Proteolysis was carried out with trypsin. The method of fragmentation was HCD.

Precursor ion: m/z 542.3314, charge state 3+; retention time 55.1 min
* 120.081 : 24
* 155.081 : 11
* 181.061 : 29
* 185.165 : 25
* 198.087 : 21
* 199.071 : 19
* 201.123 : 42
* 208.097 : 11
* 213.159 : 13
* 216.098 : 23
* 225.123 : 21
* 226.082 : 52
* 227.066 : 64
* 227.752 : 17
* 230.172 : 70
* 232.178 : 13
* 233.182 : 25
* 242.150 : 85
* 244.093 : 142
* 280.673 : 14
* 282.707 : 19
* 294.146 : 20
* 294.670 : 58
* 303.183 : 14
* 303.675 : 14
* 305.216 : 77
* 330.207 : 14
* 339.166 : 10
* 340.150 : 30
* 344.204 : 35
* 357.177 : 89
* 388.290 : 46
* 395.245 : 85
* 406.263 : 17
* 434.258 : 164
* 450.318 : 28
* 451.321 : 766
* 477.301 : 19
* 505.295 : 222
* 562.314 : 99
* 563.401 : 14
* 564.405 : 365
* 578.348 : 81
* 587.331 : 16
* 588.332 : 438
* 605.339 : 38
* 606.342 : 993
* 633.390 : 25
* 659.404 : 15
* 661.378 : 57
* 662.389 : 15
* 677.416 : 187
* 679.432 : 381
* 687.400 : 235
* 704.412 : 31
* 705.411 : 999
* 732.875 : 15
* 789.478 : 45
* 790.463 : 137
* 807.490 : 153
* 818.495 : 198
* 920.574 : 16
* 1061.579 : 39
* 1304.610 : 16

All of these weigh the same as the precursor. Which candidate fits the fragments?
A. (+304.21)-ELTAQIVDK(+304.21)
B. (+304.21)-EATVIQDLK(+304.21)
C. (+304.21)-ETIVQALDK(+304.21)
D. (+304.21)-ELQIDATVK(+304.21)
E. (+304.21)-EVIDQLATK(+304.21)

B.

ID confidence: 99%
Interpreted peaks:
m/z 185.165: VI-CO internal
m/z 201.123: TV internal
m/z 213.159: VI internal
m/z 216.098: QD-CO internal
m/z 242.150: IQ internal
m/z 244.093: QD internal
m/z 282.707: y2++
m/z 305.216: cleaved tag
m/z 357.177: IQD internal
m/z 395.245: y4-H2O++
m/z 406.263: a1
m/z 434.258: b1
m/z 451.321: y1
m/z 477.301: a2
m/z 505.295: b2
m/z 564.405: y2
m/z 578.348: a3
m/z 588.332: b3-H2O
m/z 606.342: b3
m/z 677.416: a4
m/z 679.432: y3
m/z 687.400: b4-H2O
m/z 705.411: b4
m/z 789.478: y4-H2O
m/z 790.463: y4-NH3
m/z 807.490: y4
m/z 818.495: b5
m/z 920.574: y5
m/z 1061.579: b7